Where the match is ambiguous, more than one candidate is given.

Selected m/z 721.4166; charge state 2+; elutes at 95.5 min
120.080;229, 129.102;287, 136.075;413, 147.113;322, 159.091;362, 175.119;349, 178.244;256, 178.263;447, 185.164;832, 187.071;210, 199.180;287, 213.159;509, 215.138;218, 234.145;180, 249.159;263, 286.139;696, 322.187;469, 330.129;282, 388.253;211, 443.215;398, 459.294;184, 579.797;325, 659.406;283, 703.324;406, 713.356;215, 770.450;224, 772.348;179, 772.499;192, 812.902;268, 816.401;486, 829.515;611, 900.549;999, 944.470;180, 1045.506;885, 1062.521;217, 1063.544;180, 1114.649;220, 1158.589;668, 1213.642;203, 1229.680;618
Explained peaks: 147.113 -> y(1) +K, 388.253 -> y(4) +GAL, 459.294 -> y(5) +A, 659.406 -> y(7) +SI, 772.499 -> y(8) +I, 829.515 -> y(9) +G, 900.549 -> y(10) +A, 1114.649 -> y(12) +DV, 1229.680 -> y(13) +D, 213.159 -> b(2) +VI, 443.215 -> b(4) +DD, 129.102 -> y(1)-H2O, 185.164 -> a(2), 286.139 -> DVA internal, 330.129 -> DDV internal
Hits:
1. VIDDVAGISIAGALK: 99%
Mods: none | Chemical formula: C64H112N16O21 | Calculated monoisotopic mass: 1440.8188 Da | Precursor mass error: -0.1 ppm | Share of listed intensity explained: 45% | Order not shown by the fragments: V1-I2, S9-I10, G12-L14

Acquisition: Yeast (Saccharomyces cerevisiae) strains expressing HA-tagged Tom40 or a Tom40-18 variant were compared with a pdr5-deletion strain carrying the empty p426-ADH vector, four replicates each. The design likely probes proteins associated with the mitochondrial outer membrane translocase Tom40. Protease: trypsin. The spectra were recorded with HCD fragmentation.